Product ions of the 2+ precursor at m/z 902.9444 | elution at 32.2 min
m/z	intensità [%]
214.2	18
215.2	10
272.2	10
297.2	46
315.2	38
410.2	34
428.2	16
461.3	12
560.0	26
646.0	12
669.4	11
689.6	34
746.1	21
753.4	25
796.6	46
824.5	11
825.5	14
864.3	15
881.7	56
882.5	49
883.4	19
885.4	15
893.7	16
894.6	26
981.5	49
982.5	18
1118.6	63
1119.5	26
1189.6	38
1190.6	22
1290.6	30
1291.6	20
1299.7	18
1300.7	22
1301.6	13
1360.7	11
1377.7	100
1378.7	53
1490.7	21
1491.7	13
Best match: [Carbamyl]-GITISTAHVEYETANR [0.80]
Fragment annotation: b2 at 214.2; y2-NH3 at 272.2; b3-H2O at 297.2; b3 at 315.2; b4-H2O at 410.2; b4 at 428.2; y4 at 461.3; y9++ at 560.0; y11++ at 646.0; b7-H2O at 669.4; y12++ at 689.6; y13++ at 746.1; y6 at 753.4; y14++ at 796.6; b8 at 824.5; y7-H2O at 864.3; y7 at 882.5; y7 iso1 at 883.4; y8 at 981.5; y8 iso1 at 982.5; y9 at 1118.6; y9 iso1 at 1119.5; y10 at 1189.6; y10 iso1 at 1190.6; y11 at 1290.6; y11 iso1 at 1291.6; y12-NH3 at 1360.7; y12 at 1377.7; y12 iso1 at 1378.7; y13 at 1490.7; y13 iso1 at 1491.7

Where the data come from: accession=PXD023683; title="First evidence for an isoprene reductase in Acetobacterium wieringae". Digestion protease: trypsin. How were the spectra acquired? On Orbitrap Fusion Lumos, using HCD. Fragment tolerance: 0.5 m/z.